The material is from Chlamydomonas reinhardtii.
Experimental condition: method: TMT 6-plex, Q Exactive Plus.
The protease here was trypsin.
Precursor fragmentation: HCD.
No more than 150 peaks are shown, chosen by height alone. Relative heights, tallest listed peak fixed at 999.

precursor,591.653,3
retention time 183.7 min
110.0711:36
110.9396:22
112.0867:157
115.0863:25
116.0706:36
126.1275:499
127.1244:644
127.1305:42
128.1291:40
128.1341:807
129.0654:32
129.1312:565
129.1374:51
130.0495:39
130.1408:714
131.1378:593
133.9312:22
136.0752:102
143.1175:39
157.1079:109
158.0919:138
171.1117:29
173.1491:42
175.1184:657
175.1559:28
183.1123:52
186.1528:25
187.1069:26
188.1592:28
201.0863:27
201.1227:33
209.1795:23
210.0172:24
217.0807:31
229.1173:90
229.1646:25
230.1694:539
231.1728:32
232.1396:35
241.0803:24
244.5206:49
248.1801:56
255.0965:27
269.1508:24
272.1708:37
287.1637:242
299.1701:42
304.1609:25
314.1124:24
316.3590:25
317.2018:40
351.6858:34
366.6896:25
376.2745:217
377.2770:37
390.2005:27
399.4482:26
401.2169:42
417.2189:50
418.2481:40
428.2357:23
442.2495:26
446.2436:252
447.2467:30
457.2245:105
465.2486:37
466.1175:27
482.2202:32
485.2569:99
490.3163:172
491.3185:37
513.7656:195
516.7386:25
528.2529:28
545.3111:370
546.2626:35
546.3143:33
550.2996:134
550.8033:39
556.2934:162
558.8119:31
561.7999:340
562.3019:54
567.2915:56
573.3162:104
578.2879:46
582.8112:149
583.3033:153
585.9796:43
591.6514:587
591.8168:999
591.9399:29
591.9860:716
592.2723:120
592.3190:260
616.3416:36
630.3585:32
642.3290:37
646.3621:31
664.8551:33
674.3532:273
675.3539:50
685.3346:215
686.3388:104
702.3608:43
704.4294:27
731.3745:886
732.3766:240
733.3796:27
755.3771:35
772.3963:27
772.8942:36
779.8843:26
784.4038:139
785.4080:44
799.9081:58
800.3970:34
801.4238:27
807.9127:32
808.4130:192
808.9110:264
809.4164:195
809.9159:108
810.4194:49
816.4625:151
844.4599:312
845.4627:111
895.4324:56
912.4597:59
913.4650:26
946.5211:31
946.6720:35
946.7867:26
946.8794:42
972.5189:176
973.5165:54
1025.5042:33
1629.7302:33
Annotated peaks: y1 = 175.1184, y5 = 573.3162, y5^2 = 287.1637, y6 = 702.3608, y6^2 = 351.6858, y7 = 801.4238, y7^2 = 401.2169, y8^2 = 465.2486, y10^2 = 550.2996, b1 = 317.2018, b2 = 446.2436, b3 = 545.3111, b4 = 674.3532, b5 = 731.3745, b6 = 844.4599, b7 = 972.5189, b13^2 = 799.9081, y1-H2O = 157.1079, y1-NH3 = 158.0919, y4-NH3 = 485.2569, y5-NH3 = 556.2934, y6-NH3 = 685.3346, y7-NH3 = 784.4038, y8-NH3 = 912.4597, b2-H2O = 428.2357, a2 = 418.2481, a4 = 646.3621, a6 = 816.4625, parent-NH3^3 = 585.9796, parent^3 = 591.6514, int(AG) = 129.0654, int(GL-CO) = 143.1175, int(GL) = 171.1117, int(EA) = 201.0863, int(EV-CO) = 201.1227, int(EV) = 229.1173, int(GLQ) = 299.1701, Imm-R-NH3 = 112.0867, tag ion = 230.1694, tag reporter = 126.1275, tag reporter = 127.1244, tag reporter = 127.1305, tag reporter = 128.1291, tag reporter = 128.1341, tag reporter = 129.1312, tag reporter = 129.1374, tag reporter = 130.1408, tag reporter = 131.1378, tag ion iso1 = 231.1728, b2 iso1 = 447.2467, b3 iso1 = 546.3143, y10^2 iso1 = 550.8033, parent^3 iso1 = 591.9860, parent^3 iso2 = 592.3190, b4 iso1 = 675.3539, y6-NH3 iso1 = 686.3388, b5 iso1 = 732.3766, b5 iso2 = 733.3796, y7-NH3 iso1 = 785.4080, b6 iso1 = 845.4627, y8-NH3 iso1 = 913.4650, b7 iso1 = 973.5165
Best candidate: (+229.16)-SEVEGLQVEAGNRR
Assignment confidence: 0.99
Modifications: a TMT 6/10/11-plex tag on the N-terminus
Theoretical neutral mass: 1771.9380 Da
Cleavages seen: 10 of 13
Organism: Chlamydomonas reinhardtii
Observed mass: 1771.937 Da
Residues whose order the peaks leave open: A10-R13